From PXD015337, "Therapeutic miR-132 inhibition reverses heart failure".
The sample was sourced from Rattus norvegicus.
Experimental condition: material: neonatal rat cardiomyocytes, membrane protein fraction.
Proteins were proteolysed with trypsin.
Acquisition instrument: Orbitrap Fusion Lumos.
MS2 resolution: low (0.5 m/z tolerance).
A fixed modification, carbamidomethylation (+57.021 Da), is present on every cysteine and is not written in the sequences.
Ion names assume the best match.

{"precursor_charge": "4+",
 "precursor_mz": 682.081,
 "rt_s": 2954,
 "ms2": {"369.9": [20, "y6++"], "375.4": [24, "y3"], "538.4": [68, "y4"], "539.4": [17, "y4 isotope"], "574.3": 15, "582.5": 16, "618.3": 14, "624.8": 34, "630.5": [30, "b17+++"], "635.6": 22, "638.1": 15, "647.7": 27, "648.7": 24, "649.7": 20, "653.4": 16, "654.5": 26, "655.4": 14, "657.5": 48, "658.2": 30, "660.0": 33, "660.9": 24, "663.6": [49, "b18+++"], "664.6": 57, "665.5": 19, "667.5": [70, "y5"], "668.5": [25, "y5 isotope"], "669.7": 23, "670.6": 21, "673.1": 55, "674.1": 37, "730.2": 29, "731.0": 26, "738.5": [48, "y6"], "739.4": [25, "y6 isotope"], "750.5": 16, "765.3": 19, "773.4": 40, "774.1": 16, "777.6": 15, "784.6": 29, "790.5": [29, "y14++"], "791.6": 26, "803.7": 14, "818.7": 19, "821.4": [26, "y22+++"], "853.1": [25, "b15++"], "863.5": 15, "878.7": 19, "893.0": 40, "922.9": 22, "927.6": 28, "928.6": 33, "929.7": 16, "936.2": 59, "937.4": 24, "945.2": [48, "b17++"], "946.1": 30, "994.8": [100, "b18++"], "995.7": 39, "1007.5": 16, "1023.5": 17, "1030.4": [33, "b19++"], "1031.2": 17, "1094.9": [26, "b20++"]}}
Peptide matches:
  YTDATSKYESVMKAEPSVAEYTVR (0.90)
PTMs: none; Molecular formula: C119H185N29O42S; Calculated mass: 2724.2953 Da; Matched intensity: 35%; Cleavages seen: 8 of 23; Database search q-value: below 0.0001; Protein match: DnaJ homolog subfamily C member 3 (Dnajc3, Q9R0T3); Organism: Rattus norvegicus; Order taken from the database: Y1-T2, D3-S10, V11-E15, P16-S17, T22-R24